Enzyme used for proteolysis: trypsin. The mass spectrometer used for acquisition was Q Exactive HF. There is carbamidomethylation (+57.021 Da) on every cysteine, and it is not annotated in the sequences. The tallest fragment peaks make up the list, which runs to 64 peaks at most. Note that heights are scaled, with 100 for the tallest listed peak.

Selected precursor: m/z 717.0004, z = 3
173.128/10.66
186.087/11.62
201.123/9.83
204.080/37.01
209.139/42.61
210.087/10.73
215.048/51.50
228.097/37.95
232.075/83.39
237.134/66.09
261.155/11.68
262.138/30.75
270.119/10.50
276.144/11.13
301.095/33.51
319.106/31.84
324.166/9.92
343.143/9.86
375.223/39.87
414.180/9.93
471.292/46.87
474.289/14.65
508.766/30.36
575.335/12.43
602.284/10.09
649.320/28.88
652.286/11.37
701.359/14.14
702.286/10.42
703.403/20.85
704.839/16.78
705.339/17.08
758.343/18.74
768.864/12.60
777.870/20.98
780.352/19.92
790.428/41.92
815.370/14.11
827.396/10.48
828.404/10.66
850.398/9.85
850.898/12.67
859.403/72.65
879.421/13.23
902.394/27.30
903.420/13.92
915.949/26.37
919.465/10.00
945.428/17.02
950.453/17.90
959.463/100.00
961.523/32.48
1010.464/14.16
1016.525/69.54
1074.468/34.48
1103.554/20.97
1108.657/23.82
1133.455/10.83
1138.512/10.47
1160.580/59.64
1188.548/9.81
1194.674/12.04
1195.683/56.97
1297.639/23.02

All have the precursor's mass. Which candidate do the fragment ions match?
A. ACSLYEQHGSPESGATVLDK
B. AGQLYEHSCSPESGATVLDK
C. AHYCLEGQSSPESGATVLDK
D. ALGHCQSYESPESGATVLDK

A fits best.

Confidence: 99%
Fragment annotation:
y2 262.14
y3 375.22
y4 474.29
y5 575.34
y7 703.40
y8 790.43
y9 919.47
y10 1016.53
y10(2+) 508.77
y11 1103.55
y12 1160.58
y13 1297.64
y13(2+) 649.32
y15(2+) 777.87
y16(2+) 859.40
y17(2+) 915.95
y18(2+) 959.46
b2 232.08
b3 319.11
b10 1133.46
y14-NH3(2+) 704.84
y15-H2O(2+) 768.86
y16-H2O(2+) 850.40
y16-NH3(2+) 850.90
y18-H2O(2+) 950.45
b3-H2O 301.10
b4-H2O 414.18
a2 204.08
internal SL-CO 173.13
internal SL 201.12
Further peaks fit a co-eluting peptide: RGGETTVEDELQQAQHVHN, 3+, precursor 716.67. Ions: y2 270.12, b6 602.28, b7 701.36, y6 705.34, b9 945.43, b10 1074.47